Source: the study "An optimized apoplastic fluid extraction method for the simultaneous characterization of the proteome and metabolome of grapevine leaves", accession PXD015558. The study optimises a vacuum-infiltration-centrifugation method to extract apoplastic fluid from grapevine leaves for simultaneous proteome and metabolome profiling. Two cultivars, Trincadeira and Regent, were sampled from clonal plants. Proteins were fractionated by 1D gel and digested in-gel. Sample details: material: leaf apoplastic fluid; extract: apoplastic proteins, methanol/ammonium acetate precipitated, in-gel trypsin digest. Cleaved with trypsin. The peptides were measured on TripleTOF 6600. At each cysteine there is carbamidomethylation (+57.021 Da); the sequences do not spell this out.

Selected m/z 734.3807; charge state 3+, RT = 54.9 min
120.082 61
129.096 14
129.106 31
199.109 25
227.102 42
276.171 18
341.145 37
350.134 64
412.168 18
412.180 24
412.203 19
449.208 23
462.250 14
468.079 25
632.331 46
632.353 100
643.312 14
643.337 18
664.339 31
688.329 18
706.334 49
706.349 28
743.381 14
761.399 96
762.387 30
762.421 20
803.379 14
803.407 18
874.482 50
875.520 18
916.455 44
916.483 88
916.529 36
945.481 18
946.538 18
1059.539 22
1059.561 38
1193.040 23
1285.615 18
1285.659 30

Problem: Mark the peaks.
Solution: 276.171 is y(2) +TR; 462.250 is y(3) +W; 632.353 is y(5) +GL; 761.399 is y(6) +E; 874.482 is y(7) +L; 1059.561 is y(9) +NA; 1285.659 is y(11) +PE; 643.337 is y(11)²⁺; 350.134 is b(3) +SDF; 449.208 is b(4) +V; 706.334 is b(6) +KE; 803.407 is b(7) +P; 916.483 is b(8) +I; 664.339 is b(12)²⁺; 743.381 is y(6)-H2O; 688.329 is b(6)-H2O; 199.109 is EP-CO internal; 227.102 is EP internal; 341.145 is PEN internal; 412.180 is PENA internal; 120.082 is F immonium

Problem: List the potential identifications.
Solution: SDFVKEPIPENALEGLWTR
Estimated confidence: high
Competing matches: none in contention